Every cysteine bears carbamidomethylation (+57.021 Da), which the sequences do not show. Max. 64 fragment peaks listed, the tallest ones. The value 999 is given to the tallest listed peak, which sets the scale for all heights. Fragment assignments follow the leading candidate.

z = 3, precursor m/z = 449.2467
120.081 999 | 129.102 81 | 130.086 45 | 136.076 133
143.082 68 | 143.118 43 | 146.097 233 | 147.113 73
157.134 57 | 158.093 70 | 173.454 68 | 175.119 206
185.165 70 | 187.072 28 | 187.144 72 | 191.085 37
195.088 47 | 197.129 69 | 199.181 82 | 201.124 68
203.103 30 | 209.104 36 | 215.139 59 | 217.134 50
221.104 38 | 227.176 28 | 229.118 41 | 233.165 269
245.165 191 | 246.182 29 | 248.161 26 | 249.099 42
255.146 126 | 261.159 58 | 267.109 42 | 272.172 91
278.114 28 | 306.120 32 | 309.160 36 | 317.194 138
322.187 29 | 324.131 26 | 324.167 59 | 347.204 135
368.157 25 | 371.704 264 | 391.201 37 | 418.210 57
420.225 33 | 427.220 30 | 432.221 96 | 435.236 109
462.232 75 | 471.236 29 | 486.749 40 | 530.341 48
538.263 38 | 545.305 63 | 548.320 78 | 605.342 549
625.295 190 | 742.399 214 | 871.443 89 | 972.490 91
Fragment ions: [(175.119, "y1 +R"), (272.172, "y2 +P"), (435.236, "y3 +Y"), (548.320, "y4 +I"), (605.342, "y5 +G"), (742.399, "y6 +H"), (371.704, "y6^2"), (871.443, "y7 +E"), (972.490, "y8 +T"), (486.749, "y8^2"), (261.159, "b2 +FL"), (158.093, "y1-NH3"), (255.146, "y2-NH3"), (418.210, "y3-NH3"), (427.220, "y7-H2O^2"), (233.165, "a2"), (187.144, "internal LT-CO"), (195.088, "internal HG"), (197.129, "internal LT-H2O"), (199.181, "internal LL-CO"), (215.139, "internal LT"), (227.176, "internal LL"), (249.099, "internal EH-H2O"), (267.109, "internal EH"), (306.120, "internal EHG-H2O"), (324.131, "internal EHG"), (368.157, "internal TEH"), (471.236, "internal HGIY"), (120.081, "F immonium"), (136.076, "Y immonium")]
Best candidate: FLLTEHGIYPR [almost certain]
Mods: none
Chemical formula: C64H96N16O16
Monoisotopic mass: 1344.7190 Da
Precursor error: -0.6 ppm
Cleavages seen: 9 of 10
Protein: Glycosyltransferase, group 1 family protein (HMPREF0397_0702, D5RBW7)
Location: 198-208
Species: Fusobacterium nucleatum
Order taken from the database: F1-L2

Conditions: The material is from Fusobacterium nucleatum subsp. nucleatum ATCC 23726. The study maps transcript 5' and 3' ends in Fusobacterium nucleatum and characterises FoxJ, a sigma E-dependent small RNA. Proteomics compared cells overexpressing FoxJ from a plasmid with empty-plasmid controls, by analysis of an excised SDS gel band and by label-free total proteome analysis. Experimental condition: strain: ATCC 23726; material: cells; genome: NZ_CP028109.1. Proteins were subjected to digestion with trypsin. Data were collected with HCD fragmentation on Orbitrap Fusion.